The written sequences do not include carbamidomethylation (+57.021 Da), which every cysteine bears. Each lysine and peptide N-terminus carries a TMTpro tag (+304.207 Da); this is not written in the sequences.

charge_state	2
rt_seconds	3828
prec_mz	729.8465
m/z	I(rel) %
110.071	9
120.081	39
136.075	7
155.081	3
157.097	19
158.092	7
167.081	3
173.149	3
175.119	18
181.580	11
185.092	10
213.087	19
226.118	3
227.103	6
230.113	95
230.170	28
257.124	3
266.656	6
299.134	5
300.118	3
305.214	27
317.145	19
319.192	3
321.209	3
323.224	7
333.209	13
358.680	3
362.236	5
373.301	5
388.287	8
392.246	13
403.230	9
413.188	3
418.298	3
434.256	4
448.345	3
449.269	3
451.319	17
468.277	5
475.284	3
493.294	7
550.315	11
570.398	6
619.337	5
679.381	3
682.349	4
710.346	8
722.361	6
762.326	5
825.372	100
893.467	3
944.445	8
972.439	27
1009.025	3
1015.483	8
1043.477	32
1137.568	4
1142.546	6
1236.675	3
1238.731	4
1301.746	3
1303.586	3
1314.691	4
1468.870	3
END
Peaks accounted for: {"y_2 +PN": 230.113, "y_3 +S": 317.145, "b_1 +S": 392.246, "b_2 +T": 493.294, "b_3 +G": 550.315, "b_4 +C": 710.346, "b_5 +D": 825.372, "b_6 +F": 972.439, "b_7 +A": 1043.477, "b_8 +V": 1142.546, "y_2-NH3": 213.087, "y_3-H2O": 299.134, "y_3-NH3": 300.118, "b_2-H2O": 475.284, "a_4": 682.349, "a_6": 944.445, "a_7": 1015.483, "SP-CO internal": 157.097, "SP-H2O internal": 167.081, "SP internal": 185.092, "imm. F": 120.081, "tag ion": 305.214}
Leading candidate: STGCDFAVSPN - 99%
Modifications: only the fixed ones
Chemical formula: C55[13C]7H96N14[15N]2O22S
Calculated monoisotopic mass: 1457.6781 Da
Share of listed intensity explained: 65%
Bonds covered: 9 of 10
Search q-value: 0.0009
Observed mass: 1457.678 Da
Termini: one end was not made by the enzyme
Stretches of unproven order: P10-N11

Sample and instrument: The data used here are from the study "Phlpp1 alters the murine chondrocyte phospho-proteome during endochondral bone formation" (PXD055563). Sampled organism(s): Mus musculus. Protease: trypsin. MS instrument: Orbitrap Fusion Lumos.